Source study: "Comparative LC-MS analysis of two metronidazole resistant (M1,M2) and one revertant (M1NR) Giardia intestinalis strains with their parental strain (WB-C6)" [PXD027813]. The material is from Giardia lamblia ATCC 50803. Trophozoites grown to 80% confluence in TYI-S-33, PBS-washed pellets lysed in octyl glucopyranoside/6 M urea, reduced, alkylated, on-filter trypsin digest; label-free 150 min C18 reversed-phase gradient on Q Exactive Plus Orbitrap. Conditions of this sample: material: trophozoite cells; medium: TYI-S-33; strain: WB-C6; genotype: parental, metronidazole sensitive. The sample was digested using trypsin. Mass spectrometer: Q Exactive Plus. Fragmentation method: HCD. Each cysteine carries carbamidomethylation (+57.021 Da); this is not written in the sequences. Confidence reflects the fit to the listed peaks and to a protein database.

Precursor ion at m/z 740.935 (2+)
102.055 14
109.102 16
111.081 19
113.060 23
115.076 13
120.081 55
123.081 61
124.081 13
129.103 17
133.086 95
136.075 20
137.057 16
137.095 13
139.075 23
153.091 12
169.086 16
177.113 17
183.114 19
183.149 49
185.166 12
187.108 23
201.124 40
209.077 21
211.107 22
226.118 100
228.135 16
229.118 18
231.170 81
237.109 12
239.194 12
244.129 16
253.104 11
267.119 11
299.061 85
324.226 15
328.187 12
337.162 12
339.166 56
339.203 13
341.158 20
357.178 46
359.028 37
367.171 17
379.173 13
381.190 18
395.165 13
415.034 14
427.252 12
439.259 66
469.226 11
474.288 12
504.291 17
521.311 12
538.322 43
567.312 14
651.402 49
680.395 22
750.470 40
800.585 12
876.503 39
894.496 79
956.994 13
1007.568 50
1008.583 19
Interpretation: EVQPILDVLVGSVL 0.99
Theoretical neutral mass: 1479.8548 Da | Matched intensity: 40% | Bond coverage: 7 of 13 | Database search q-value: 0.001 | From protein: Radial spoke protein 3 (GL50803_0016450, A8BRS8) | Protein's organism: Giardia intestinalis | Specificity: one end was not made by the enzyme | Stretches of unproven order: E1-V2, P4-I5, D7-V8, V10-S12, V13-L14
Matched peaks: a1+ (102.055) | a2+ (201.124) | b2-H2O+ (211.107) | int(VGS-H2O) (226.118) | b2+ (229.118) | y2+ (231.170) | int(VGS) (244.129) | int(PIL) (324.226) | int(LDV) (328.187) | b3-H2O+ (339.166) | int(QPI) (339.203) | b3+ (357.178) | int(DVLV) (427.252) | y5+ (474.288) | int(PILDV) (538.322) | b5+ (567.312) | int(PILDVL) (651.402) | b6+ (680.395) | b8+ (894.496) | b9+ (1007.568)